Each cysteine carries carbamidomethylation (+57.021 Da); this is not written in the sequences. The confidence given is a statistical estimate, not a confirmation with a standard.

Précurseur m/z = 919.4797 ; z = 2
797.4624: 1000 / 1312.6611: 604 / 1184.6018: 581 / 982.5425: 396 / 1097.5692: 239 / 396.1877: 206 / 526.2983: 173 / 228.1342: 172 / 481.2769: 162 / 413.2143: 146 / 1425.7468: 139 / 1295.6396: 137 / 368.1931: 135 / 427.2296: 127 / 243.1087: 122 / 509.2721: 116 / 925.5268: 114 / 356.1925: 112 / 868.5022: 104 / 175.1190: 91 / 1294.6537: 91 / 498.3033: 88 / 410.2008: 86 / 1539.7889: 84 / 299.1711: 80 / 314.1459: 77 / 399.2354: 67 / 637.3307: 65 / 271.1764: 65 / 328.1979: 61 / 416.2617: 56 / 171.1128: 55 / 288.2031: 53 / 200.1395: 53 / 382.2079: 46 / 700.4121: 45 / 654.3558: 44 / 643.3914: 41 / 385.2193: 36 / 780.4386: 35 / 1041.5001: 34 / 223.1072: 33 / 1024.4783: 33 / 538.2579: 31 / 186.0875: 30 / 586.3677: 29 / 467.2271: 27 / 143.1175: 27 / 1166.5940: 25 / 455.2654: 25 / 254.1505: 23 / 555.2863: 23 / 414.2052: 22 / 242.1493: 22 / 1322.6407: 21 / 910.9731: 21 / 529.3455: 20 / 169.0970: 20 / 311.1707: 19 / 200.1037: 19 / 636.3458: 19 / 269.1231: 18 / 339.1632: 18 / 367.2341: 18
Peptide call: VAGANIQSN(deam)GGAPGGGLQLR, 99%
Modified residues: deamidation on N9 | Molecular formula: C76H128N26O27 | Intensity explained: 89% | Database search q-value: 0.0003 | From protein: TonB-dependent receptor (MXAN_4746, Q1D365) | Protein's organism: Myxococcus xanthus | Precursor neutral mass: 1836.945 Da
Peak labels:
a2	143.1175
internal-AP	169.0970
b2	171.1128
y1	175.1190
internal-AN	186.0875
internal-AGA	200.1037
a3	200.1395
b3	228.1342
internal-IQ	242.1493
internal-GAN	243.1087
internal-PGGG	269.1231
y2-NH3	271.1764
y2	288.2031
b4	299.1711
internal-AGAN	314.1459
internal-NIQ	356.1925
internal-PGGGL	382.2079
a5	385.2193
b5-NH3	396.1877
y3-NH3	399.2354
b5	413.2143
y3	416.2617
internal-ANIQ	427.2296
a6	498.3033
b6-NH3	509.2721
b6	526.2983
y4	529.3455
y5	586.3677
b7-H2O	636.3458
b7-NH3	637.3307
y6	643.3914
b7	654.3558
y7	700.4121
y8-NH3	780.4386
y8	797.4624
y9	868.5022
precursor-NH3^2	910.9731
y10	925.5268
y11	982.5425
b12-NH3	1024.4783
b12	1041.5001
y12	1097.5692
y13-H2O	1166.5940
y13	1184.6018
y14-H2O	1294.6537
y14-NH3	1295.6396
y14	1312.6611
y15	1425.7468
y16	1539.7889

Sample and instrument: Source organism: Myxococcus xanthus DK 1622. Recorded for this sample: strain: DK1622 derivative. Enzyme used for proteolysis: trypsin. Tandem mass spectra were obtained on Q Exactive.